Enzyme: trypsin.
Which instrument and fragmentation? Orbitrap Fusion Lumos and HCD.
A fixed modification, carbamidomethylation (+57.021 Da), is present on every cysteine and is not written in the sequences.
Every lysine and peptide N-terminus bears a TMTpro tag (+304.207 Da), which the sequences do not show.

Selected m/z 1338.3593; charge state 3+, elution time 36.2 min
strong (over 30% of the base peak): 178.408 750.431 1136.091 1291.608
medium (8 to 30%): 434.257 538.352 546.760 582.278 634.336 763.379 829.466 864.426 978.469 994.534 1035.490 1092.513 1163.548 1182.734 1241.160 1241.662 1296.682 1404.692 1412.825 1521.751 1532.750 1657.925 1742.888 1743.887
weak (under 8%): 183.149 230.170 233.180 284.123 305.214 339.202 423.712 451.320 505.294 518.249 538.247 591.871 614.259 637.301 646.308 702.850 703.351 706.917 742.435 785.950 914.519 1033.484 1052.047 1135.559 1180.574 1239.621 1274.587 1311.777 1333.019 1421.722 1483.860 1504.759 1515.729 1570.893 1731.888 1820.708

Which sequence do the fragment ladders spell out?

In neutral form, the 3+ precursor at m/z 1338.3593 has a mass of 4012.056 Da.

The y series is read from the C-terminus and starts from water plus a proton (19.018):
y1 451.320: +432.302 = K(+304.21)
y2 538.352: +87.032 = S
y4 750.431: +212.079 = a gap (could be D + P, in either order)
y5 1182.734: +432.303 = K(+304.21)
y6 1311.777: +129.043 = E
y7 1412.825: +101.048 = T
y8 1483.860: +71.035 = A
y9 1570.893: +87.033 = S
y10 1657.925: +87.032 = S
Subtracting the last y ion from MH+: 2355.14 = residues left unassigned

b ions, from the N-terminus, starting at a proton (1.007):
b1 434.257: +433.250 = E with the terminal +304.21
b2 505.294: +71.037 = A
b3 634.336: +129.042 = E
b4 763.379: +129.043 = E
b5 864.426: +101.047 = T
b6 978.469: +114.043 = N
b7 1035.490: +57.021 = G
b8 1092.513: +57.023 = G
b9 1163.548: +71.035 = A
b10 1291.608: +128.060 = Q
b11 1404.692: +113.084 = L/I
b12 1532.750: +128.058 = Q
b14 1742.888: +210.138 = a gap (could be L/I + P, in either order)

Between the cleavages of b 1742.888 and y 1657.925, by the precursor mass: 613.26 = residues left unassigned

That gives EAEETNGGAQLQ<gap 210.138><gap 613.26>SSATEK<gap 212.079>SK; these steps do not settle the rest. L stands for leucine or isoleucine, which have the same mass.

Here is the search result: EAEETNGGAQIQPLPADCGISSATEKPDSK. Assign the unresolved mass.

210.138 = PL (calculated 210.137)
613.26 = PADC[+57.0215]GI (calculated 613.253)
212.079 = PD (calculated 212.080)
Calculated mass 4012.052 Da; observed 4012.056 Da.

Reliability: 99%
Matched peaks: 750.431 y4, 1136.091 y16++, 1291.608 b10, 1532.750 b12, 1241.662 y18++ iso1, 1404.692 b11, 1163.548 b9, 538.352 y2, 978.469 b6, 1241.160 y18++, 763.379 b4, 1092.513 b8, 1657.925 y10, 1035.490 b7, 1743.887 b14 iso1, 634.336 b3, 434.257 b1, 864.426 b5, 1182.734 y5, 1296.682 y19-NH3++, 1412.825 y7, 1742.888 b14, 829.466 y10++, 994.534 y13++, 505.294 b2, 451.320 y1, 1570.893 y9, 305.214 cleaved tag, 284.123 internal PAD, 1515.729 b12-NH3, 591.871 y5++, 614.259 internal PADCGI, 785.950 y9++, 1483.860 y8, 1052.047 y14++, 1135.559 a9, 706.917 y7++, 914.519 y12++, 1311.777 y6, 339.202 internal IQP, 1504.759 a12, 1274.587 b10-NH3, 742.435 y8++